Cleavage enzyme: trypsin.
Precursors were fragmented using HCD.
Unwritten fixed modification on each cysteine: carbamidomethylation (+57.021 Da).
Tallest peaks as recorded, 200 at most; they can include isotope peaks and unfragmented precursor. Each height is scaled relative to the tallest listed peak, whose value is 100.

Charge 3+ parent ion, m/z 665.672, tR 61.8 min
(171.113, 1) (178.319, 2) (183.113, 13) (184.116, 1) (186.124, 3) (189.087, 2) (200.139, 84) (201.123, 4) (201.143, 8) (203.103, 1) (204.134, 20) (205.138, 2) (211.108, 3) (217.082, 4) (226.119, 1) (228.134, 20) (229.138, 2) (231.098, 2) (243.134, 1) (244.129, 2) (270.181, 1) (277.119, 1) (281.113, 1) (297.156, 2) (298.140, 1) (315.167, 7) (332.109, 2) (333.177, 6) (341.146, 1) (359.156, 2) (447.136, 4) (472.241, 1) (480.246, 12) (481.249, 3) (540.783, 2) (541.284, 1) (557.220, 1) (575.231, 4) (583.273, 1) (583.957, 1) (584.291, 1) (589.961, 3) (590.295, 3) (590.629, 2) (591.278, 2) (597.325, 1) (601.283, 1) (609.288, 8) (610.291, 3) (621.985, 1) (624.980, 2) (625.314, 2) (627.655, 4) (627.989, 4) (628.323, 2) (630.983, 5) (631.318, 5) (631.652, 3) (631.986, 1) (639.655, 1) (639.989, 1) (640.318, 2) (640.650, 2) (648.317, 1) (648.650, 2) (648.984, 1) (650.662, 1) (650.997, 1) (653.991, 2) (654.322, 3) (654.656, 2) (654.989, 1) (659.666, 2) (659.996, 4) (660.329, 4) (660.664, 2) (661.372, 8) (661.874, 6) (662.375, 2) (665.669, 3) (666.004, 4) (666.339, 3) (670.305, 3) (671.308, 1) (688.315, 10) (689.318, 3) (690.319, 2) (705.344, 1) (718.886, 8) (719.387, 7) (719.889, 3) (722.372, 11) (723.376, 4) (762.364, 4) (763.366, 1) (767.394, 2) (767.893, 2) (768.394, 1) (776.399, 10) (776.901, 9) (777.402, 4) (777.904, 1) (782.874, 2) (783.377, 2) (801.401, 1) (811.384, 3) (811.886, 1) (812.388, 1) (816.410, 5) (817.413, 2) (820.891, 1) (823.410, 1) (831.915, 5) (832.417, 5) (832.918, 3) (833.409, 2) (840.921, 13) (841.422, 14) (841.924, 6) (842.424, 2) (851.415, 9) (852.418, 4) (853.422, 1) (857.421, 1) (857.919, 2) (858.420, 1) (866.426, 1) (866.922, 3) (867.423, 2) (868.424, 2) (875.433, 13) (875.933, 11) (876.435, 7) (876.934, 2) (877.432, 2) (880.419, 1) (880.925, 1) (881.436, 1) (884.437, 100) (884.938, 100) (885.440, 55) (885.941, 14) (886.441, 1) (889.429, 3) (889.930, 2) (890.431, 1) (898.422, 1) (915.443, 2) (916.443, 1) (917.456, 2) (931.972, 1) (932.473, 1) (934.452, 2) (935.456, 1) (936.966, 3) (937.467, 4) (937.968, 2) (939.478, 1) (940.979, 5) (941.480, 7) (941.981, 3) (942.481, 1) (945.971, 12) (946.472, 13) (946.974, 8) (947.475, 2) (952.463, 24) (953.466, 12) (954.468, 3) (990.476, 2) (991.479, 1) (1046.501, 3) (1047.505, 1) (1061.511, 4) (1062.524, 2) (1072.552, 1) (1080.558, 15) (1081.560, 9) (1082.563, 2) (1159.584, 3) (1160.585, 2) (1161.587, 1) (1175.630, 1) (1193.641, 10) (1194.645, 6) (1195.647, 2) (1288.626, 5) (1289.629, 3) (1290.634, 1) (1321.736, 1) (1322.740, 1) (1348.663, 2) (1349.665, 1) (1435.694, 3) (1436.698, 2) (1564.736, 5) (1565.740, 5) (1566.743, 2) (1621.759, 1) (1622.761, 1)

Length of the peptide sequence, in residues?
17 amino acid residues.

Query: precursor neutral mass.
Take the m/z, subtract 1.00728, multiply what remains by 3, and you get 1993.994 Da.

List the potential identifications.
NLSEDDKLKTELEFEGK
Reliability: near certain
Other contenders: none in contention

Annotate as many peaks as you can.
204.134 is y2, 333.177 is y3, 480.246 is y4, 609.288 is y5, 722.372 is y6, 851.415 is y7, 952.463 is y8, 1080.558 is y9, 540.783 is y9²⁺, 1193.641 is y10, 597.325 is y10²⁺, 1321.736 is y11, 661.372 is y11²⁺, 718.886 is y12²⁺, 776.399 is y13²⁺, 840.921 is y14²⁺, 884.437 is y15²⁺, 589.961 is y15³⁺, 940.979 is y16²⁺, 627.655 is y16³⁺, 228.134 is b2, 315.167 is b3, 915.443 is b8, 831.915 is b14²⁺, 186.124 is y2-H2O, 591.278 is y5-H2O, 705.344 is y6-NH3, 833.409 is y7-H2O, 934.452 is y8-H2O, 1175.630 is y10-H2O, 767.394 is y13-H2O²⁺, 767.893 is y13-NH3²⁺, 875.433 is y15-H2O²⁺, 931.972 is y16-H2O²⁺, 211.108 is b2-NH3, 297.156 is b3-H2O, 298.140 is b3-NH3, 898.422 is b8-NH3, 823.410 is b14-NH3²⁺, 200.139 is a2, 659.666 is parent-H2O³⁺, 659.996 is parent-NH3³⁺, 665.669 is parent³⁺, 183.113 is int. LS-H2O, 189.087 is int. SE-CO, 201.123 is int. LS, 203.103 is int. TE-CO, 217.082 is int. SE, 231.098 is int. TE, 243.134 is int. EL, 244.129 is int. DK, 277.119 is int. EF, 332.109 is int. SED, 359.156 is int. DDK, 447.136 is int. SEDD, 472.241 is int. DDKL, 184.116 is int. LS-H2O 13C, 201.143 is a2 13C, 205.138 is y2 13C, 229.138 is b2 13C, 481.249 is y4 13C, 541.284 is y9²⁺ 13C, 590.295 is y15³⁺ 13C, 590.629 is y15³⁺ 13C2, 610.291 is y5 13C, 627.989 is y16³⁺ 13C, 628.323 is y16³⁺ 13C2, 660.329 is parent-NH3³⁺ 13C, 660.664 is parent-NH3³⁺ 13C2, 661.874 is y11²⁺ 13C, 662.375 is y11²⁺ 13C2, 666.004 is parent³⁺ 13C, 666.339 is parent³⁺ 13C2, 719.387 is y12²⁺ 13C, 719.889 is y12²⁺ 13C2, 723.376 is y6 13C, 768.394 is y13-NH3²⁺ 13C, 776.901 is y13²⁺ 13C, 777.402 is y13²⁺ 13C2, 777.904 is y13²⁺ 13C3, 832.417 is b14²⁺ 13C, 832.918 is b14²⁺ 13C2, 841.422 is y14²⁺ 13C, 841.924 is y14²⁺ 13C2, 842.424 is y14²⁺ 13C3, 852.418 is y7 13C, 853.422 is y7 13C2, 875.933 is y15-H2O²⁺ 13C, 876.435 is y15-H2O²⁺ 13C2, 876.934 is y15-H2O²⁺ 13C3, 884.938 is y15²⁺ 13C, 885.440 is y15²⁺ 13C2, 885.941 is y15²⁺ 13C3, 916.443 is b8 13C, 932.473 is y16-H2O²⁺ 13C, 935.456 is y8-H2O 13C, 941.480 is y16²⁺ 13C, 941.981 is y16²⁺ 13C2, 942.481 is y16²⁺ 13C3, 953.466 is y8 13C, 954.468 is y8 13C2, 1081.560 is y9 13C, 1082.563 is y9 13C2, 1194.645 is y10 13C, 1195.647 is y10 13C2, 1322.740 is y11 13C